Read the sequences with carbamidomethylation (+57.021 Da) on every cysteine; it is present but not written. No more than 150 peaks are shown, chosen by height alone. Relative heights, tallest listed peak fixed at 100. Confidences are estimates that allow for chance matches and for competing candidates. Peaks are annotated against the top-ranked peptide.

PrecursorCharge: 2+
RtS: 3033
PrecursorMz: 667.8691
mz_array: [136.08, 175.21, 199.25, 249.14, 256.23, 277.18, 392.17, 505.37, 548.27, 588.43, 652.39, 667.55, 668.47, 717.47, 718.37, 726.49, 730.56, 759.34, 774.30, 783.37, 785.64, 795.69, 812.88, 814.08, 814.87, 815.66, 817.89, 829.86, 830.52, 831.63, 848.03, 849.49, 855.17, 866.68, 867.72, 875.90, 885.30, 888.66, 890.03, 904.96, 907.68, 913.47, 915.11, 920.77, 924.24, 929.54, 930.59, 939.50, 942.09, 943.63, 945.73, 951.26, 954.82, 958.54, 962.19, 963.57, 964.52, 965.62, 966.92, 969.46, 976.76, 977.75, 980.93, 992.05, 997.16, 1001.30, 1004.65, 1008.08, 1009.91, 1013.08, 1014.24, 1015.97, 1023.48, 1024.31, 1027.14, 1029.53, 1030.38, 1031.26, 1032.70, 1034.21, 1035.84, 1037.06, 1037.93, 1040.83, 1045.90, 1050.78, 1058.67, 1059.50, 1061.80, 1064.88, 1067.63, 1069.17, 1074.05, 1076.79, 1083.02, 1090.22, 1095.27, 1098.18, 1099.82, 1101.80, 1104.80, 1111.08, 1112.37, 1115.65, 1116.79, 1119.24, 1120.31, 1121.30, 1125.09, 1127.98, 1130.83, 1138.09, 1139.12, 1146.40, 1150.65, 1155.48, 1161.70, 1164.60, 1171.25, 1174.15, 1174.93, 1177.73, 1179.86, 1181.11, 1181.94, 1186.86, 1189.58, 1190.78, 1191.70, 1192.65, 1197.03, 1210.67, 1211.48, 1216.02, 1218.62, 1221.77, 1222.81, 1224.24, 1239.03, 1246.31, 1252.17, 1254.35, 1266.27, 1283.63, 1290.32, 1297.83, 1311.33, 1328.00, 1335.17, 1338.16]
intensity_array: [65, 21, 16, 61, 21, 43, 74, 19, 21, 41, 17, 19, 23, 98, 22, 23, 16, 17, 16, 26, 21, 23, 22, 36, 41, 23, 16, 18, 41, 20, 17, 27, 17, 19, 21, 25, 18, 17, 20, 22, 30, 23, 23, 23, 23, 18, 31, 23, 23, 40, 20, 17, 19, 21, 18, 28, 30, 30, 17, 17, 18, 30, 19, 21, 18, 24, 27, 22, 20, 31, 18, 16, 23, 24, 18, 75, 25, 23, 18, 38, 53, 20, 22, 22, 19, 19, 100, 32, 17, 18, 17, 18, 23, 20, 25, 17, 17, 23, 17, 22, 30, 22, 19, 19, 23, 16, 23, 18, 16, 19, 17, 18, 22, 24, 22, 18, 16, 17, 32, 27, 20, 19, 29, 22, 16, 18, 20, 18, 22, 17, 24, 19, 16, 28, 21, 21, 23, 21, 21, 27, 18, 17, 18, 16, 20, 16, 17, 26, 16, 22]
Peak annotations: 1058.67 = y10; 717.47 = y7; 392.17 = b3; 136.08 = Y immonium; 249.14 = a2; 277.18 = b2; 588.43 = y6; 830.52 = y8; 943.63 = y9; 1059.50 = y10 M+1; 718.37 = y7 M+1; 1221.77 = y11; 175.21 = y1; 831.63 = y8 M+1; 505.37 = b4; 1032.70 = b9
Candidates:
1. IYDLIEAITGAR, 99%
Monoisotopic mass: 1333.7242 Da; Mass error: -0.4 ppm; Share of listed intensity explained: 20%; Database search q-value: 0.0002; From protein: NADH-quinone oxidoreductase subunit C/D (nuoC, P57254); Location: 346-357

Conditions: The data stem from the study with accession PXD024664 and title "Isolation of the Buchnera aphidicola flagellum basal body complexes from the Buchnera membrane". Sample from Buchnera aphidicola str. APS (Acyrthosiphon pisum). Conditions of this sample: strain: APS (symbiont of Acyrthosiphon pisum); material: Buchnera cells isolated from pea aphids; host: Acyrthosiphon pisum line LSR1, 4th instar. Proteins were proteolysed with trypsin. Mass spectrometer: Orbitrap Fusion. Fragment m/z values are accurate only to about 0.5.